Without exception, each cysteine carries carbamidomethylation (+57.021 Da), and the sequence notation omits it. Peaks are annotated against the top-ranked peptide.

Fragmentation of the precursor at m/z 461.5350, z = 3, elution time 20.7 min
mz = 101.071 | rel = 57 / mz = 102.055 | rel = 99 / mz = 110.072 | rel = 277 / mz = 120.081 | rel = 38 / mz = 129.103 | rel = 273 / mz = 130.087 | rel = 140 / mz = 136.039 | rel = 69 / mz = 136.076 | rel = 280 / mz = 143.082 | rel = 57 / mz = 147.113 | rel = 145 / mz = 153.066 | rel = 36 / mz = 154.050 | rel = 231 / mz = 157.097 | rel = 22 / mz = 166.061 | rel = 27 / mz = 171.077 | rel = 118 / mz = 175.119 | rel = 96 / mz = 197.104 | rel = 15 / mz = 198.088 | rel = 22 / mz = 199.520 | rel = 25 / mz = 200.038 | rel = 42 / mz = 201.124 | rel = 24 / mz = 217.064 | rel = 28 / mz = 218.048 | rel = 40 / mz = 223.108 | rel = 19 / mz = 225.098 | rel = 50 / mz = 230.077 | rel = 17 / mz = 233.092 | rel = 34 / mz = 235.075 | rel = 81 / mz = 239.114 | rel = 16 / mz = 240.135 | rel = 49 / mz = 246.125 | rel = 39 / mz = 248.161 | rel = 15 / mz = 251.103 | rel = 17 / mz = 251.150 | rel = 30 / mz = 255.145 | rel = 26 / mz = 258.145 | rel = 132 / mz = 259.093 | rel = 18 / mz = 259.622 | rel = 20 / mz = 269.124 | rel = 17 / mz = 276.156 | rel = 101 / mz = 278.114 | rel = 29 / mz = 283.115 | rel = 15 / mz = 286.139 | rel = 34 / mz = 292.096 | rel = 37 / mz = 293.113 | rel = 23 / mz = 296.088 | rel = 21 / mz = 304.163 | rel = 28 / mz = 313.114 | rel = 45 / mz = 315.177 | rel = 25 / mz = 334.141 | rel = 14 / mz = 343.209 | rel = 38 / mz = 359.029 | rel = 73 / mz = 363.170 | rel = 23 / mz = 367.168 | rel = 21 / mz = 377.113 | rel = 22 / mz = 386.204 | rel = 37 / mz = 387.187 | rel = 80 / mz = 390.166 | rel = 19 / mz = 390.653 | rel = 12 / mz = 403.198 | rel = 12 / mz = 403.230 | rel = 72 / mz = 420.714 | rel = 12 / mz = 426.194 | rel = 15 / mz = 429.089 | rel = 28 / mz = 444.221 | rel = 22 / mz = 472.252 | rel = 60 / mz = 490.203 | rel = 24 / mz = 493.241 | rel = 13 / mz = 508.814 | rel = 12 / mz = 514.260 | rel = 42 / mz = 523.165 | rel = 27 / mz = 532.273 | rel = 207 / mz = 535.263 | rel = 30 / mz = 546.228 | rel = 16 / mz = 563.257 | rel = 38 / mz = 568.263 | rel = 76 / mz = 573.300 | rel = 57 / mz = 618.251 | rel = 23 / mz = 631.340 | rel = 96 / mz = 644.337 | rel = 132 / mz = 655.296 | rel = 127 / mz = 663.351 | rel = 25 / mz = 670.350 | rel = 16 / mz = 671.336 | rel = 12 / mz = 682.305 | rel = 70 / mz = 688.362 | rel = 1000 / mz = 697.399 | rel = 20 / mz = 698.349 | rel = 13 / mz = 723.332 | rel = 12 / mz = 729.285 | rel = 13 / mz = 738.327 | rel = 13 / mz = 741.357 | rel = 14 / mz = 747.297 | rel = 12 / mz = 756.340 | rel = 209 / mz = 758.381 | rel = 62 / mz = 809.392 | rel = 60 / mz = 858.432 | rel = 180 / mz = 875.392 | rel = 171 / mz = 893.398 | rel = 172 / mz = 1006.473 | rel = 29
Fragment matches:
- 102.055: imm E
- 110.072: imm H
- 129.103: y1-H2O
- 130.087: y1-NH3
- 136.076: imm Y
- 147.113: y1
- 198.088: b2-CH4SO
- 258.145: y2-H2O
- 276.156: y2
- 313.114: b3-CH4SO
- 377.113: b3
- 387.187: y3-H2O
- 490.203: b4
- 563.257: b5-CH4SO
- 568.263: y4
- 655.296: y5
- 738.327: y6-H2O
- 756.340: y6
- 875.392: y7-H2O
- 893.398: y7
- 1006.473: y8
Peptide call: M(ox)NDIHTSYEEK
Assignment confidence: 99%
PTMs: oxidation on M1
Molecular formula: C57H87N15O23S
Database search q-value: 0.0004
From protein: Ribosome-recycling factor (frr, A0A0B7GRI9)
Residues: 1-11
Neutral mass: 1381.583 Da
Likely also present: YNATEAPR/2 at m/z 461.23, with y1 175.119, b2 278.114, y3 343.209, y4 472.252, y5 573.300, y6 644.337, y7 758.381

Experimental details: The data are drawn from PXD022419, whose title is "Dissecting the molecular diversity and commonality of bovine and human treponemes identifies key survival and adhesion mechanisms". Conditions of this sample: organism: Treponema phagedenis; material: cell pellet. Enzymatic digestion was performed using trypsin. The instrument used was Q Exactive.